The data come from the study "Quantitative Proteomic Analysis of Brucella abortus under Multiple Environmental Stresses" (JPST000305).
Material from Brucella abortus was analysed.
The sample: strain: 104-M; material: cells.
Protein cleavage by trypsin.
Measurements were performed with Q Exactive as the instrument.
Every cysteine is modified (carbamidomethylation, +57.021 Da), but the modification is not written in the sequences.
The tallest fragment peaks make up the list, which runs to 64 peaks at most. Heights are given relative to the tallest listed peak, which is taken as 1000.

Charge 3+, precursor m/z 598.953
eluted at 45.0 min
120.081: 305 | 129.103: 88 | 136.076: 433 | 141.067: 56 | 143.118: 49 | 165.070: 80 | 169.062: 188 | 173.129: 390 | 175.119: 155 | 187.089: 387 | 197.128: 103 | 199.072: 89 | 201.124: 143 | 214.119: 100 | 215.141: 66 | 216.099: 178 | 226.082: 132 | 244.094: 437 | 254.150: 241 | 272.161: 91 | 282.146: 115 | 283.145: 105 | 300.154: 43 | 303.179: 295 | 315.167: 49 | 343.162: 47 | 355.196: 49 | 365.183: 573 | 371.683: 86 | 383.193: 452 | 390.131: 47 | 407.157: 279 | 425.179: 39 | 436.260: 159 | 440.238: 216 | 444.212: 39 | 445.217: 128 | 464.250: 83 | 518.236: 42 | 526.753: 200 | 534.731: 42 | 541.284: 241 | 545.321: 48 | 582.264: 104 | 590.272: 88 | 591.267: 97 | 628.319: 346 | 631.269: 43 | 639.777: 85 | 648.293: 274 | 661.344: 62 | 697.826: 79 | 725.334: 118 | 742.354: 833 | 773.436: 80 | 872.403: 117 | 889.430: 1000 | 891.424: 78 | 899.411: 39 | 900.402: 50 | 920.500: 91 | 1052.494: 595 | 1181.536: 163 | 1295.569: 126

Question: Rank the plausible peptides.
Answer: EGLTVNEYFNSTHGAR - 99%

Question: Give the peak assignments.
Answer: 120.081 = immonium F, 136.076 = immonium Y, 169.062 = b2-H2O, 173.129 = TV-CO internal, 175.119 = y1, 197.128 = LT-H2O internal, 201.124 = TV internal, 214.119 = VN internal, 215.141 = LT internal, 216.099 = NE-CO internal, 226.082 = NE-H2O internal, 244.094 = NE internal, 272.161 = a3, 282.146 = b3-H2O, 300.154 = b3, 303.179 = y3, 315.167 = TVN internal, 343.162 = VNE internal, 371.683 = y7²⁺, 383.193 = b4-H2O, 407.157 = NEY internal, 440.238 = y4, 444.212 = TVNE internal, 445.217 = y8²⁺, 518.236 = y9-NH3²⁺, 526.753 = y9²⁺, 541.284 = y5, 582.264 = y10-H2O²⁺, 591.267 = y10²⁺, 628.319 = y6, 639.777 = y11-NH3²⁺, 648.293 = y11²⁺, 697.826 = y12²⁺, 742.354 = y7, 872.403 = y8-NH3, 889.430 = y8, 1052.494 = y9, 1181.536 = y10, 1295.569 = y11

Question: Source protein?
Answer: DNA-directed RNA polymerase subunit beta' (rpoC, Q57CP9), residues 762 to 777.

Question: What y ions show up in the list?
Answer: y1, y3, y4, y5, y6, y7, y8, y9, y10, y11 and y12.

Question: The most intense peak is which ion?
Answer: m/z 889.430 is due to y8, that is, the last 8 residues (FNSTHGAR), charge 1+.

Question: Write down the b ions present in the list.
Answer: b3.